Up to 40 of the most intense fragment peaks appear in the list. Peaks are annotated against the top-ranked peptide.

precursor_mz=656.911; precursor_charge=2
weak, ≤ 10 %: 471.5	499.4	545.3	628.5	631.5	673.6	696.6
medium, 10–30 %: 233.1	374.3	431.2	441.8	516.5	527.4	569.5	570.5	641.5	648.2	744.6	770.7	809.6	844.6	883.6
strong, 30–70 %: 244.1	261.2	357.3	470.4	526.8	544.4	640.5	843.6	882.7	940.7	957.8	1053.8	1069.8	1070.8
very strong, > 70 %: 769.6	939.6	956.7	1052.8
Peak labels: [(769.6, "y7+"), (939.6, "y9+"), (1052.8, "y10+"), (956.7, "b9+"), (357.3, "y3+"), (1069.8, "b10+"), (1070.8, "b10+ isotope"), (940.7, "y9+ isotope"), (640.5, "y6+"), (526.8, "y10++"), (1053.8, "y10+ isotope"), (244.1, "y2+"), (261.2, "b2+"), (544.4, "b5+"), (843.6, "b8+"), (957.8, "b9+ isotope"), (470.4, "y4+"), (882.7, "y8+"), (770.7, "y7+ isotope"), (569.5, "y5+"), (516.5, "a5+"), (431.2, "b4+"), (233.1, "a2+"), (648.2, "prec-H2O++"), (883.6, "y8+ isotope"), (641.5, "y6+ isotope"), (744.6, "b7+"), (844.6, "b8+ isotope"), (441.8, "y8++"), (374.3, "b3+"), (545.3, "b5+ isotope"), (673.6, "b6+"), (471.5, "y4+ isotope")]
Putative peptide: LFLGLEAVILPK (0.99)
Mods: none
Share of listed intensity explained: 94%
Taxon: Homo sapiens

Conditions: This sample is of Homo sapiens origin. Protease used: trypsin. Instrument = LTQ Orbitrap Velos; fragmentation = CID. Fragments were measured at unit resolution, so match them within 0.5 m/z.